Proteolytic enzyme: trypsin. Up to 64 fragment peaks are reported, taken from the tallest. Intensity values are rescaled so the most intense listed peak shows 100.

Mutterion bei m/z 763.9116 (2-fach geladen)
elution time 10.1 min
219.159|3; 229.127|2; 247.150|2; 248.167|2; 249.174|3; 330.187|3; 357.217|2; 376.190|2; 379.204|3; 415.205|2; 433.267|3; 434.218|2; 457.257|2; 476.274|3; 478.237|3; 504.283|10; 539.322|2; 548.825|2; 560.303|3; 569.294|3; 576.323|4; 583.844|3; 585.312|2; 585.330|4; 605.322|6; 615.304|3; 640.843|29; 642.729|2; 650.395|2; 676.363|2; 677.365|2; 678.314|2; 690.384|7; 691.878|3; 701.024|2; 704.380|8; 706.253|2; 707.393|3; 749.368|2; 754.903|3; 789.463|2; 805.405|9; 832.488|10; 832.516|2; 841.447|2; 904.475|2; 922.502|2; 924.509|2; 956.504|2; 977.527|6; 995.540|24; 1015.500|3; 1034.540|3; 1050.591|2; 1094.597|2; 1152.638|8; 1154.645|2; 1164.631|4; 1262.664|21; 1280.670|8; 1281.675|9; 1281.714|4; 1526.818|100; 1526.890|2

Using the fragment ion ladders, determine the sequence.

The precursor, m/z 763.9116 with charge state 2+, has neutral mass 1525.809 Da.

y fragments, read from the C-terminus, starting with one water and one proton (19.018):
y? 476.274: +457.256 = an unread stretch
y? 605.322: +129.048 = E
y? 704.380: +99.058 = V
y? 832.488: +128.108 = K
y? 995.540: +163.052 = Y
y? 1094.597: +99.057 = V
y? 1280.670: +186.073 = possibly W, or A + D, or E + G
Whole peptide (MH+) minus the last y ion: 246.15 = possibly F + V

The b-ion series, read from the N-terminus, with a start of 1.007 (one proton):
b? 376.190: +375.183 = an unread stretch
b? 922.502: +546.312 = an unread stretch
b? 1164.631: +242.129 = possibly E + L/I, or K + N
Gap between the last b ion and the whole peptide (MH+, less water): 344.17 = an unread stretch

Given the precursor mass, the b ion at 376.190 and the y ion at 1280.670 break bonds that are 129.04 apart: E
Given the precursor mass, the b ion at 376.190 and the y ion at 1094.597 break bonds that are 57.04 apart: G
Given the precursor mass, the b ion at 1164.631 and the y ion at 476.274 break bonds that are 113.08 apart: L/I

These steps get as far as [246.15]EGVYKVEL[344.17], leaving the gaps open. L is written for L/I.

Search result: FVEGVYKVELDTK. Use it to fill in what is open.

FV accounts for the 246.15 gap (calc. 246.137).
DTK accounts for the 344.17 gap (calc. 344.170).
Whole peptide: calculated 1525.803 Da, measured 1525.809.

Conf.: very high, 99%
Annotation: 357.217 int(KVE), 376.190 b3, 415.205 b4-H2O, 476.274 y4, 576.323 y10++, 605.322 y5, 640.843 y11++, 690.384 y12++, 704.380 y6, 754.903 prec-H2O++, 832.488 y7, 904.475 b8-H2O, 922.502 b8, 977.527 y8-H2O, 995.540 y8, 1094.597 y9, 1164.631 b10, 1262.664 y11-H2O, 1280.670 y11, 1281.675 y11 13C, 1526.818 prec